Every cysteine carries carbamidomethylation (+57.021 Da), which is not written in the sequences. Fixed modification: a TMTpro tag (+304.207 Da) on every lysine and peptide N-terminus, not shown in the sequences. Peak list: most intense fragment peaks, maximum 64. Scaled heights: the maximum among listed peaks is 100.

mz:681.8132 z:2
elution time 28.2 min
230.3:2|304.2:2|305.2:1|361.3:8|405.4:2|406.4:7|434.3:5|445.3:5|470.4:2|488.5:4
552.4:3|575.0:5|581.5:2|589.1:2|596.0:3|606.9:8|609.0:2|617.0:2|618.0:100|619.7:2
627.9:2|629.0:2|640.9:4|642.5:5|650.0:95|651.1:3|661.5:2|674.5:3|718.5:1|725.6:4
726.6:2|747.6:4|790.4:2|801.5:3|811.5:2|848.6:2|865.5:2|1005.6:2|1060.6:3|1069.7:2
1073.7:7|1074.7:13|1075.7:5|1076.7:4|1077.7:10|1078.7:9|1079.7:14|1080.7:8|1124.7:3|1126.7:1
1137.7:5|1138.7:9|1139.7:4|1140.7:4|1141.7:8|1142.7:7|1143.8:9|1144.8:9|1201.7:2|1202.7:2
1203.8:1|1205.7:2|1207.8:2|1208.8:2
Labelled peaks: 552.4 (y4); 434.3 (b1 +E); 811.5 (b4 +M(+15.99)TE); 406.4 (a1)
Peptide call: EM(+15.99)TETM(+15.99)ER
ID confidence: 90%
Not ruled out: none
Formula: C47[13C]7H92N12[15N]2O22S2 | Calculated mass: 1361.6128 Da | Precursor error: -0.7 ppm | Share of listed intensity explained: 4% | Bonds covered: 2 of 7 | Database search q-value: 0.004 | Protein: Unconventional myosin-Va (Myo5a, Q99104) | Protein positions: 1051-1058 | Residues whose order the peaks leave open: M2-E4, T5-R8

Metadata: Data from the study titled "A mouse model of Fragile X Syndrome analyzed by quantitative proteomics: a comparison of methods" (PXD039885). The sample derives from Mus musculus. Sample conditions: material: cerebellum; tmt mix: wild type and Fmr1 knockout. Peptides were produced with trypsin as the protease. Instrument used: Orbitrap Eclipse. Fragmentation used: HCD. Fragment tolerance: 0.5 m/z.